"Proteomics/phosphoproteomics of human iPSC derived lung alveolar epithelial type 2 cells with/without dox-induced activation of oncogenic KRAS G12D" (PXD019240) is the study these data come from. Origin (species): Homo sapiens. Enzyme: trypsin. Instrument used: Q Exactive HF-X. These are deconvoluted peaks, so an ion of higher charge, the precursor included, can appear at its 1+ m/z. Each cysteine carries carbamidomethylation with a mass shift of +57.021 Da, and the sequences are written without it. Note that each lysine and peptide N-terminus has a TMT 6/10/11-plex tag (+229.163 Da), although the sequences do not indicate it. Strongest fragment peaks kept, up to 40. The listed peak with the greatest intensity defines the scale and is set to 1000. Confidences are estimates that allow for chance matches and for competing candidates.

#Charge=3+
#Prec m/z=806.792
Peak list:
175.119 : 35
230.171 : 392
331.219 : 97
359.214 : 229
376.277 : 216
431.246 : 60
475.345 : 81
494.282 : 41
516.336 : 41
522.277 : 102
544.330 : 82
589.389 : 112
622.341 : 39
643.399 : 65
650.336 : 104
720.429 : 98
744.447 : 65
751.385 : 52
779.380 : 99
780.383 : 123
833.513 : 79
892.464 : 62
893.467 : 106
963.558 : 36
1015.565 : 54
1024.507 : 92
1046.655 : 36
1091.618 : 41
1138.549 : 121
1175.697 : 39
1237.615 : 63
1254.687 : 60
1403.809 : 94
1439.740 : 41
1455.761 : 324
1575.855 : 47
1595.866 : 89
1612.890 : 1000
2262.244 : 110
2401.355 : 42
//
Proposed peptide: SNIVTVGDVEEINKTVSR
Assignment confidence: highly likely
Mods: only the fixed ones; Elemental formula: C98[13C]8H182N26[15N]2O35; Calculated monoisotopic mass: 2417.3531 Da; Backbone bonds with an ion: 9 of 17; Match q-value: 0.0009; Organism: Homo sapiens; Measured neutral mass: 2417.354 Da
Marked peaks: {"y1": 175.119, "cleaved tag": 230.171, "b2": 431.246, "a3": 516.336, "b3": 544.330, "b4": 643.399, "b5": 744.447, "b8": 1015.565, "y7": 1046.655, "y8": 1175.697, "y10": 1403.809, "y12": 1575.855}